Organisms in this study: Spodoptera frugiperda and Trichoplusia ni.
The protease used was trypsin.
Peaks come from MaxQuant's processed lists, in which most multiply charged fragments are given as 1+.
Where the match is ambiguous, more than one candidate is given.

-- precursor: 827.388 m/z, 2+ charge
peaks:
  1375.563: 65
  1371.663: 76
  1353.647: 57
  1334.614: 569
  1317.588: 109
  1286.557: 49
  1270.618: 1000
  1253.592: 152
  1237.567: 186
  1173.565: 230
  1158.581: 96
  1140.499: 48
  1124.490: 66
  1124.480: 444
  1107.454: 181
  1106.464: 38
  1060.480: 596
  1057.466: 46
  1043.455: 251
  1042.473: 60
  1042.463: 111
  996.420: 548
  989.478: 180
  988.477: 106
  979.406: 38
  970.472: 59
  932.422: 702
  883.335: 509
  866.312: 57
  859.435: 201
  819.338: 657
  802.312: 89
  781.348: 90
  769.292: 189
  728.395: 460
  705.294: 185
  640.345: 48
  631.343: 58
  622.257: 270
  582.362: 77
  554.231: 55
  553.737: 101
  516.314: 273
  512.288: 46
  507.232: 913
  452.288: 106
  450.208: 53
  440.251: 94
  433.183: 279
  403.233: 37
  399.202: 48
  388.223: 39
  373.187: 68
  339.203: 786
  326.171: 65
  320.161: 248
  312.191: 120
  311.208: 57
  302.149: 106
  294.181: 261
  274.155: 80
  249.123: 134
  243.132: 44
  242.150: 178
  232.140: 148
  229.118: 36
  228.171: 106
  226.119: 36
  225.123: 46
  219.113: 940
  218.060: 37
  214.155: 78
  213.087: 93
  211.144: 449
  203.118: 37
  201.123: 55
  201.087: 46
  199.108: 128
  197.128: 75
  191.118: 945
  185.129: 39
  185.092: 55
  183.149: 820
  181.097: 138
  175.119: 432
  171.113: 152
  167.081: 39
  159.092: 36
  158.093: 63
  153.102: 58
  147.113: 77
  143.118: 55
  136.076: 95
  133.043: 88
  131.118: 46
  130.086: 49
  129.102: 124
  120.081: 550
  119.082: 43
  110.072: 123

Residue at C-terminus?
Arginine, R.

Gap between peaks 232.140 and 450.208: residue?
Gap 218.068: tryptophan (W) with dioxidation, residue mass 218.069.

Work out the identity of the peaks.
120.081 immonium F | 158.093 y1-NH3 | 159.092 immonium W | 171.113 internal-TP-CO | 175.119 y1 | 181.097 internal-TP-H2O | 183.149 internal-PL-CO | 191.118 a2 | 199.108 internal-TP | 211.144 internal-PL | 214.155 internal-LQ-CO | 219.113 b2 | 232.140 y2 | 242.150 internal-LQ | 249.123 internal-FT | 294.181 internal-TPL-H2O | 302.149 b3-H2O | 312.191 internal-TPL | 320.161 b3 | 339.203 internal-PLQ | 399.202 b4-H2O | 433.183 y3-NH3 | 440.251 internal-TPLQ | 450.208 y3 | 452.288 internal-PLQL | 507.232 y4 | 512.288 b5-H2O | 553.737 y9-H2O^2 | 554.231 y9-NH3^2 | 622.257 y5 | 640.345 b6-H2O | 705.294 y6-CH4SO | 769.292 y6 | 819.338 y7-CH4SO | 866.312 y7-NH3 | 883.335 y7 | 932.422 y8-CH4SO | 996.420 y8 | 1060.480 y9-CH4SO | 1106.464 y9-H2O | 1107.454 y9-NH3 | 1124.480 y9 | 1173.565 y10-CH4SO | 1237.567 y10 | 1270.618 y11-CH4SO | 1317.588 y11-NH3 | 1334.614 y11 | 1371.663 y12-CH4SO

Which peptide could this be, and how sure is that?
#1 AFTPLQLNM(+15.99)DGW(+31.99)GR, probability 0.90

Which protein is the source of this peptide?
SFRICE_010901 (SFRICE_010901, A0A2H1VS26, Spodoptera frugiperda), residues 517 to 530 (shared; other genes: 1).